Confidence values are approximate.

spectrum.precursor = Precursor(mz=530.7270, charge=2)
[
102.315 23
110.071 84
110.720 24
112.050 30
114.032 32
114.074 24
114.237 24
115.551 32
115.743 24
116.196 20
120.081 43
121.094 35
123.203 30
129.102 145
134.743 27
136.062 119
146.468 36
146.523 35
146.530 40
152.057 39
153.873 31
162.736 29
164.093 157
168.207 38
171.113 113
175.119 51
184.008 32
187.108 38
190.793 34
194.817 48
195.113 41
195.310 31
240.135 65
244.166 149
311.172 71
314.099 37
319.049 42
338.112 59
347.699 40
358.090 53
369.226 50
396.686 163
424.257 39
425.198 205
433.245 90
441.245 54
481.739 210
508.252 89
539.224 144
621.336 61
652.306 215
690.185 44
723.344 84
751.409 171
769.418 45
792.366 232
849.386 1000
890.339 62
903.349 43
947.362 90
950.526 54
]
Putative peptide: IGS(ph)ALNT(ph)PK (99%)
Chemical formula: C39H71N11O19P2 | Theoretical neutral mass: 1059.4403 Da | Error: -0.8 ppm | Matched intensity: 60% | Neutral mass: 1059.439 Da | Order not shown by the fragments: N6-T7, P8-K9
Assignments:
mz,ion
129.102,y1-H2O
171.113,b2
240.135,b3-H3PO4
244.166,y2
311.172,b4-H3PO4
338.112,b3
396.686,y7-H3PO4^2
424.257,b5-H3PO4
425.198,y8-H3PO4^2
441.245,y4-H3PO4
481.739,p-H3PO4^2
539.224,y4
652.306,y5
723.344,y6
792.366,y7-H3PO4
849.386,y8-H3PO4
890.339,y7
947.362,y8

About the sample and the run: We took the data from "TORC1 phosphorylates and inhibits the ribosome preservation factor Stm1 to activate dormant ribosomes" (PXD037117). Species in the dataset: Saccharomyces cerevisiae and Homo sapiens. The sample: extract: phosphopeptides (Fe(III)-IMAC enrichment). Spectra were acquired on Orbitrap Fusion Lumos.